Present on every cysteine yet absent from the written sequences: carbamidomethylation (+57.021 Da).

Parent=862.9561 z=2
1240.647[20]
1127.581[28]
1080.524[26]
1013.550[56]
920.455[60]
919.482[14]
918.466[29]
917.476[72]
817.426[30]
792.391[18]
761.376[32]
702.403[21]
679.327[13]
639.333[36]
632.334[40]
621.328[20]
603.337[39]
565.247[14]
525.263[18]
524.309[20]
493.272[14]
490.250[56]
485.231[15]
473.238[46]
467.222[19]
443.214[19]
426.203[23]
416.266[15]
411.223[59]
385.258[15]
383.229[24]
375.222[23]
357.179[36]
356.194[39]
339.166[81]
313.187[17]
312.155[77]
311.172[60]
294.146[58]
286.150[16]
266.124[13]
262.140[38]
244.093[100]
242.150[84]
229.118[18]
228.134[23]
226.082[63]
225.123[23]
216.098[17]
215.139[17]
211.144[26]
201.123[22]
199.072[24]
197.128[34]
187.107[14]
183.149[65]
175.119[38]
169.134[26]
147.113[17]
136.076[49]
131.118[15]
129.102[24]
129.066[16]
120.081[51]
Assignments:
| m/z | ion |
|---|---|
| 129.102 | y1-H2O+ |
| 147.113 | y1+ |
| 216.098 | a2+ |
| 226.082 | b2-H2O+ |
| 244.093 | b2+ |
| 262.140 | y2+ |
| 311.172 | int. NPV |
| 312.155 | int. PVD |
| 339.166 | b3-H2O+ |
| 356.194 | int. NLQ |
| 357.179 | b3+ |
| 375.222 | y3+ |
| 411.223 | int. PVDV |
| 443.214 | int. DVID |
| 467.222 | b4-H2O+ |
| 485.231 | b4+ |
| 490.250 | y4+ |
| 524.309 | int. PVDVI |
| 603.337 | y5+ |
| 639.333 | int. PVDVID |
| 702.403 | y6+ |
| 792.391 | b7-NH3+ |
| 817.426 | y7+ |
| 1013.550 | y9+ |
| 1127.581 | y10+ |
Peptide: ENLQLNPVDVIDLDK
How sure: 99%
Other candidates: none close
Calculated monoisotopic mass: 1723.8992 Da | Mass error: -0.9 ppm | From protein: Phage protein (PMI3474, B4F2P1) | Protein positions: 148-162 | Organism: Proteus mirabilis | Observed mass: 1723.898 Da | Order taken from the database: E1-N2, P7-V8

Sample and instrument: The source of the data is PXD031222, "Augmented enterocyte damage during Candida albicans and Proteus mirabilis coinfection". The study's record names Candida albicans and Proteus mirabilis HI4320. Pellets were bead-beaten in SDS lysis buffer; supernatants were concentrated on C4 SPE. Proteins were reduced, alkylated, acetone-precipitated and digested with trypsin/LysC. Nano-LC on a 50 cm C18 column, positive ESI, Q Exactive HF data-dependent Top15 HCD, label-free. Experimental condition: strain: HI4320; medium: KBM cell culture medium; treatment: none (unconditioned medium); time: 5 h. The proteins had been digested by trypsin. Instrument | Q Exactive HF.